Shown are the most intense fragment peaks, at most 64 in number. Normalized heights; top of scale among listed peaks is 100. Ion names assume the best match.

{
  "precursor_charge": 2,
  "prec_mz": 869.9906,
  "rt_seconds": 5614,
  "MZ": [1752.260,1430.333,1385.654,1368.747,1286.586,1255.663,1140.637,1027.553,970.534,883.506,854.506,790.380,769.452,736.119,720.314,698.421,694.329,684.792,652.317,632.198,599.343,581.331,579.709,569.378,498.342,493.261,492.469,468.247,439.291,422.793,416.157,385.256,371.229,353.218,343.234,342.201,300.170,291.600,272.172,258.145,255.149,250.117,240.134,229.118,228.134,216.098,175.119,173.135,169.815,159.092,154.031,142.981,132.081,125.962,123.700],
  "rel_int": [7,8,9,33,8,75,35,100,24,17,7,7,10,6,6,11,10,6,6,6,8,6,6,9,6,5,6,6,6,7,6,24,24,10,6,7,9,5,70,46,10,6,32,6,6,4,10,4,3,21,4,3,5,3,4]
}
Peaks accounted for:
y1: 175.119
int LD: 229.118
b3-18: 240.134
y2-17: 255.149
b3: 258.145
y2: 272.172
int LLD: 342.201
a4: 343.234
b4-18: 353.218
b4: 371.229
y3: 385.256
y4: 498.342
y5: 569.378
b6-18: 581.331
b6: 599.343
y6: 698.421
b8: 769.452
y8: 883.506
y10: 1027.553
y11: 1140.637
y12: 1255.663
y13: 1368.747
Peptide: GSILLDLGSNAEALIPR, probability 99%
Modifications: none; Chemical formula: C76H131N21O25; Mass error: +2.4 ppm; Bond coverage: 13 of 16; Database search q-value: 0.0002; Source protein: Transcription termination/antitermination protein NusA (nusA, A0A2K8U6C4); Measured neutral mass: 1737.967 Da

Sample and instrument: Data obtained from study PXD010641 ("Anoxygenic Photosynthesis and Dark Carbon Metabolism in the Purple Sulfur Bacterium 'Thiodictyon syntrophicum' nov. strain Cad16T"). Origin (species): Candidatus Thiodictyon syntrophicum str. Cad16. Cleaved with trypsin. Data were collected with HCD fragmentation on Q Exactive.